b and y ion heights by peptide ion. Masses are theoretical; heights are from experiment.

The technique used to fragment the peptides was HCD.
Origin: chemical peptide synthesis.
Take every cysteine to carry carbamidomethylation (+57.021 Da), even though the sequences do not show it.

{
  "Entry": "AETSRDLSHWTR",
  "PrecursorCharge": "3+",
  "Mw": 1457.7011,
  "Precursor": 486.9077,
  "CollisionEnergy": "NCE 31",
  "mz": [629.818, 462.246, 660.295, 694.339, 300.156, 860.411, 599.305, 686.337, 400.214, 175.119, 201.087, 579.294, 276.167, 343.672, 592.278, 773.379, 799.421, 499.239, 545.268, 387.193, 430.709],
  "int": [100, 62, 39, 34, 32, 23, 21, 19, 18, 17, 16, 12, 10, 9, 8, 7, 5, 4, 4, 1, 1],
  "annotation": ["y10++", "y3+", "b6+", "y11++", "y4++", "b8+", "y4+", "y5+", "y6++", "y1+", "b2+", "y9++", "y2+", "y5++", "b10++", "b7+", "y6+", "b9++", "b5+", "b7++", "b8++"]
}

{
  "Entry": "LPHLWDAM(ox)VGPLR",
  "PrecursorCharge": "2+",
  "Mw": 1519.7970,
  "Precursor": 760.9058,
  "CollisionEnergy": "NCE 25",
  "mz": [655.837, 704.364, 1060.524, 348.203, 461.287, 1173.609, 759.418, 874.445, 1310.667, 442.277, 762.393, 211.144, 647.366, 175.119, 385.256, 541.346, 1079.534],
  "int": [100, 18, 18, 8, 8, 8, 6, 6, 4, 3, 3, 2, 2, 1, 1, 1, 1],
  "annotation": ["y11++", "y12++", "y9+", "b3+", "b4+", "y10+", "y7+", "y8+", "y11+", "y4+", "b6+", "b2+", "b5+", "y1+", "y3+", "y5+", "b9+"]
}

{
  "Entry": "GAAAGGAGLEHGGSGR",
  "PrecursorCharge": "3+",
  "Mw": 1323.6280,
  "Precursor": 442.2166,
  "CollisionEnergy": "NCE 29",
  "mz": [527.755, 563.273, 200.103, 570.274, 433.215, 699.317, 435.215, 499.244, 129.066, 285.641, 470.733, 869.422, 598.792, 271.140, 350.162, 376.194, 406.704, 812.401, 175.119],
  "int": [100, 49, 43, 41, 35, 34, 29, 26, 23, 18, 14, 14, 13, 6, 6, 6, 5, 4, 3],
  "annotation": ["y12++", "y13++", "b3+", "y6+", "y5+", "y7+", "y9++", "y11++", "b2+", "y6++", "y10++", "y9+", "y14++", "b4+", "y7++", "y4+", "y8++", "y8+", "y1+"]
}

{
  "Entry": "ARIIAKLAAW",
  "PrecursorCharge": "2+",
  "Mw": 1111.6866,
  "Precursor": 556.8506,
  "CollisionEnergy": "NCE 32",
  "mz": [205.097, 653.446, 276.134, 419.287, 837.567, 525.351, 454.806, 766.530, 383.769, 454.314, 908.604, 228.146, 341.230, 347.171, 327.227, 588.350, 460.255, 659.388, 772.472, 885.556],
  "int": [100, 77, 74, 64, 58, 48, 46, 45, 30, 28, 25, 9, 7, 7, 5, 5, 3, 3, 3, 3],
  "annotation": ["y1+", "b6+", "y2+", "b8++", "b8+", "b5+", "b9++", "b7+", "b7++", "b4+", "b9+", "b2+", "b3+", "y3+", "b6++", "y5+", "y4+", "y6+", "y7+", "y8+"]
}

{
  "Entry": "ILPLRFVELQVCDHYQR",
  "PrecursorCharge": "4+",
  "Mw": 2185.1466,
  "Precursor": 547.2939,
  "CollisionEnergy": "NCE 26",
  "mz": [654.000, 227.175, 691.695, 489.217, 553.246, 609.788, 621.649, 878.357, 439.682, 466.241, 674.309, 977.426],
  "int": [100, 9, 4, 2, 2, 2, 2, 2, 1, 1, 1, 1],
  "annotation": ["y15+++", "b2+", "y16+++", "y7++", "y8++", "y9++", "y14+++", "y6+", "y6++", "y3+", "y10++", "y7+"]
}

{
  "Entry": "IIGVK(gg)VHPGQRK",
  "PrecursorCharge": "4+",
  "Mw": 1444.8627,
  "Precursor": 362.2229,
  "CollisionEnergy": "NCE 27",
  "mz": [585.347, 532.310, 610.355, 293.177, 388.232, 581.844, 722.406, 407.239, 411.241, 227.175, 488.294, 147.113, 361.706, 821.474, 444.933],
  "int": [100, 84, 80, 78, 59, 47, 31, 25, 25, 21, 18, 14, 14, 13, 9],
  "annotation": ["y5+", "y8++", "y10++", "y5++", "y9+++", "y9++", "y6+", "y10+++", "y7++", "b2+", "y4+", "y1+", "y6++", "y7+", "y11+++"]
}

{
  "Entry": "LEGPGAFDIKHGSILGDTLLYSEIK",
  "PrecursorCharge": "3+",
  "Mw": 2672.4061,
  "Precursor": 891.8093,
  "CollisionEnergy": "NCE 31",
  "mz": [1138.599, 243.134, 639.335, 1251.683, 260.197, 476.271, 752.419, 147.113, 1216.147, 300.155, 1075.081, 1508.821, 966.551, 1139.110, 823.443, 865.503, 1081.578, 887.491, 1645.880, 1001.546, 525.267, 944.033, 1187.636, 1280.668, 672.335, 768.414, 854.439, 1110.599, 1364.767, 389.239, 655.330, 1451.799, 961.505, 1143.094, 1165.600, 904.963],
  "int": [100, 87, 60, 60, 51, 51, 44, 38, 38, 36, 36, 36, 33, 31, 29, 27, 24, 22, 20, 18, 16, 16, 13, 13, 11, 11, 11, 11, 11, 9, 9, 9, 7, 7, 7, 4],
  "annotation": ["y10+", "b2+", "y5+", "y11+", "y2+", "y4+", "y6+", "y1+", "y23++", "b3+", "y19++", "y14+", "y8+", "y21++", "y15++", "y7+", "y9+", "y16++", "y15+", "y18++", "b6+", "y17++", "y22++", "y24++", "b7+", "b15++", "b17++", "y20++", "y12+", "y3+", "b13++", "y13+", "b19++", "b22++", "b11+", "b18++"]
}

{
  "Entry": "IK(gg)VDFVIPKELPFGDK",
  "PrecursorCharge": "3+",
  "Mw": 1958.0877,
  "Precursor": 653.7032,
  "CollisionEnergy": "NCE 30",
  "mz": [1030.557, 515.782, 816.461, 802.440, 563.282, 717.393, 805.409, 923.509, 929.545, 676.366, 356.229, 752.906, 933.504, 147.113, 695.392, 1143.641, 467.256, 572.324, 319.161, 570.325, 455.298, 262.140],
  "int": [100, 72, 62, 42, 35, 30, 24, 20, 19, 14, 12, 12, 12, 9, 9, 9, 8, 8, 6, 6, 5, 3],
  "annotation": ["y9+", "y9++", "b6+", "y14++", "y5+", "b5+", "y7+", "y15++", "b7+", "y6+", "b2+", "y13++", "y8+", "y1+", "y12++", "y10+", "y8++", "y10++", "y3+", "b4+", "b3+", "y2+"]
}

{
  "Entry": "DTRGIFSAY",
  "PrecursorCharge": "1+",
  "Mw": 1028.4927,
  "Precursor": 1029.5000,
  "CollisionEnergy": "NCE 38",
  "mz": [914.473, 373.183, 182.081, 217.082, 253.118, 430.204, 813.425, 848.426, 543.289, 690.357, 777.389, 340.150, 487.219],
  "int": [100, 27, 15, 14, 14, 10, 9, 6, 5, 5, 5, 3, 3],
  "annotation": ["y8+", "b3+", "y1+", "b2+", "y2+", "b4+", "y7+", "b8+", "b5+", "b6+", "b7+", "y3+", "y4+"]
}

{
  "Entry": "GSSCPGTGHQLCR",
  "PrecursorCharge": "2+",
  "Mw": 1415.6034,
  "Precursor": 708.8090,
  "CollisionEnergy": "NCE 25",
  "mz": [1025.495, 513.251, 593.266, 636.782, 770.373, 392.123, 448.234, 928.442, 335.150, 576.292, 713.351, 175.119, 871.420, 969.384, 841.326, 1082.468, 647.245, 1242.499, 680.298, 546.198, 1185.525],
  "int": [100, 88, 35, 28, 23, 15, 11, 11, 10, 10, 10, 8, 8, 8, 6, 6, 5, 4, 3, 2, 2],
  "annotation": ["y9+", "y9++", "y10++", "y11++", "y6+", "b4+", "y3+", "y8+", "y2+", "y4+", "y5+", "y1+", "y7+", "b10+", "b9+", "b11+", "b7+", "b12+", "y12++", "b6+", "y10+"]
}

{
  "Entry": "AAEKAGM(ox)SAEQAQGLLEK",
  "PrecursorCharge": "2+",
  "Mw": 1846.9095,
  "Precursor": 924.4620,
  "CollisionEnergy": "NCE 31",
  "mz": [471.256, 559.345, 389.239, 276.155, 1173.611, 788.904, 1377.668, 400.219, 758.441, 147.113, 687.404, 1086.579, 1448.705, 143.081, 673.804, 886.499, 528.278, 962.425, 1015.542, 853.425, 272.124, 502.324, 675.313, 833.382, 1289.579, 1320.646, 645.293, 851.409, 1090.483, 1572.769],
  "int": [100, 84, 79, 70, 64, 59, 59, 47, 46, 44, 41, 38, 38, 36, 36, 33, 27, 26, 26, 25, 24, 12, 12, 11, 11, 11, 10, 8, 8, 8],
  "annotation": ["b5+", "y5+", "y3+", "y2+", "y11+", "y15++", "y13+", "b4+", "y7+", "y1+", "y6+", "y10+", "y14+", "b2+", "b14++", "y8+", "b6+", "b10+", "y9+", "y16++", "b3+", "y4+", "b7+", "b9+", "b13+", "y12+", "b13++", "b17++", "b11+", "b16+"]
}

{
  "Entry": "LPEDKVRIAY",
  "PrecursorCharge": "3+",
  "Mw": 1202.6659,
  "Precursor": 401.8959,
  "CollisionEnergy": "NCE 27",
  "mz": [545.798, 864.494, 182.081, 497.272, 621.372, 993.536, 522.303, 749.467, 419.743, 432.751, 253.118, 375.237, 511.803, 583.309],
  "int": [100, 11, 7, 7, 6, 5, 4, 4, 3, 3, 2, 1, 1, 1],
  "annotation": ["y9++", "y7+", "y1+", "y8++", "y5+", "y8+", "y4+", "y6+", "b7++", "y7++", "y2+", "y6++", "b9++", "b5+"]
}